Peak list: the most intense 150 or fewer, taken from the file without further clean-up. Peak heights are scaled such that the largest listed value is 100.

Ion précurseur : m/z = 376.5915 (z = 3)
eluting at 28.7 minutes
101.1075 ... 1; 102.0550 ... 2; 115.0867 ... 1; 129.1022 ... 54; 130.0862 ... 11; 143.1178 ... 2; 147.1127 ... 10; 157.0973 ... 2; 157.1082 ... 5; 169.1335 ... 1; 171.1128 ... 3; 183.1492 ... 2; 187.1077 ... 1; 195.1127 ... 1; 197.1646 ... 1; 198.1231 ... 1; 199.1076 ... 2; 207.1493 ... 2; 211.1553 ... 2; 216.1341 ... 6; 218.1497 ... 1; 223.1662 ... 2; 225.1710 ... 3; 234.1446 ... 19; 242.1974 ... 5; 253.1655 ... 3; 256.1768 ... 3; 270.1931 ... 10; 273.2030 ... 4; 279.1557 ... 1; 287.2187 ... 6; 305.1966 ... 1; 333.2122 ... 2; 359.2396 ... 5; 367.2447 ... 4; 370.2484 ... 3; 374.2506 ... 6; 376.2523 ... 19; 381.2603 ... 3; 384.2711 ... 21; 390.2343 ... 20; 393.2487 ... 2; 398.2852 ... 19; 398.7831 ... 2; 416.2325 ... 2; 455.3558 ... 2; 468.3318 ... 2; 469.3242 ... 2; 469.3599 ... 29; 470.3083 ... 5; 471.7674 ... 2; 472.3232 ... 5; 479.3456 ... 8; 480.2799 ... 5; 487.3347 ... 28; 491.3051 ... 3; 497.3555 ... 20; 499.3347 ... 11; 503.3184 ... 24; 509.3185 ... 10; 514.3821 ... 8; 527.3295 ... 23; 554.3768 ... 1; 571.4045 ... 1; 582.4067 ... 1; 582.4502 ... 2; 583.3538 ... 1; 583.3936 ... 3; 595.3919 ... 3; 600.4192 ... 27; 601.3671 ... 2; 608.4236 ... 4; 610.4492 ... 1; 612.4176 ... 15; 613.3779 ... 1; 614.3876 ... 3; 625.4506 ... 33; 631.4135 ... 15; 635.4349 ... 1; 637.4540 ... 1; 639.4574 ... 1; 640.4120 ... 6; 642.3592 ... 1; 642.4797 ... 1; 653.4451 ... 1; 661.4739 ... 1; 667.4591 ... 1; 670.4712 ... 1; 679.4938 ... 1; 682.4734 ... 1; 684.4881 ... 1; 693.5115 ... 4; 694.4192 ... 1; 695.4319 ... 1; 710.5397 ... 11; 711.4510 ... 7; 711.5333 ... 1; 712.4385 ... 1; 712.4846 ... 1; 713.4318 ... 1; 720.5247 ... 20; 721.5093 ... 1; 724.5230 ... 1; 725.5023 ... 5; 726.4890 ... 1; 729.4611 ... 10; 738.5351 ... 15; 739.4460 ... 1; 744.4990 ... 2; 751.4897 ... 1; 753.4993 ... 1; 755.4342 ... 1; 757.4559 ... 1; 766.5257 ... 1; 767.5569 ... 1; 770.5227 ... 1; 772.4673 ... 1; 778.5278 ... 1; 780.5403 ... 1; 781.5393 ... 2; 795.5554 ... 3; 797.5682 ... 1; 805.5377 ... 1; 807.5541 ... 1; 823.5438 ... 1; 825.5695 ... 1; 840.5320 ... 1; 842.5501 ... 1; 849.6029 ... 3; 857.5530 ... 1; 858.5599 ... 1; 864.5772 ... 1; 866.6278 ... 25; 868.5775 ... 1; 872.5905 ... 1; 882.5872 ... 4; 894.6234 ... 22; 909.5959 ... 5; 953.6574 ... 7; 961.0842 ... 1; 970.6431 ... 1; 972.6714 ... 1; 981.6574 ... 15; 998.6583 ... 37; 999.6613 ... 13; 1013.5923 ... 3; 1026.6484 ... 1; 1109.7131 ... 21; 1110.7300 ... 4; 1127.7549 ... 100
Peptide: RVKIKLGVSK
Certainty: 0.99
Formula: C51H98N16O12
Monoisotopic mass: 1126.7550 Da
Error: -2.1 ppm
Matched intensity: 56%
Cleavages seen: 8 of 9
Source protein: Actin-histidine N-methyltransferase (SETD3, Q86TU7)
Taxon: Homo sapiens
Residues whose order the peaks leave open: R1-V2
What each peak is: y1 147.1127; y2 234.1446; y3 333.2122; y4 390.2343; y5 503.3184; y6 631.4135; y7 744.4990; y8 872.5905; b2 256.1768; b3 384.2711; b4 497.3555; b5 625.4506; b6 738.5351; b7 795.5554; b7^2 398.2852; b8 894.6234; b9 981.6574; y1-18 129.1022; y1-17 130.0862; y2-18 216.1341; y4-17^2 187.1077; y6-17 614.3876; y7-18 726.4890; y9-18 953.6574; b3-17 367.2447; b4-18 479.3456; b5-17 608.4236; b6-18 720.5247; b6-17 721.5093; b7-17 778.5278; a4 469.3599; a6 710.5397; a7 767.5569; a8 866.6278; precursor 1127.7549; imm K 101.1075; b7^2 iso1 398.7831

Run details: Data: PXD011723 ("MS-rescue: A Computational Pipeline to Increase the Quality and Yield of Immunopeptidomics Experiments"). Taxonomy: Homo sapiens. No protease was used to prepare these peptides. The spectra were recorded on Orbitrap Fusion Lumos.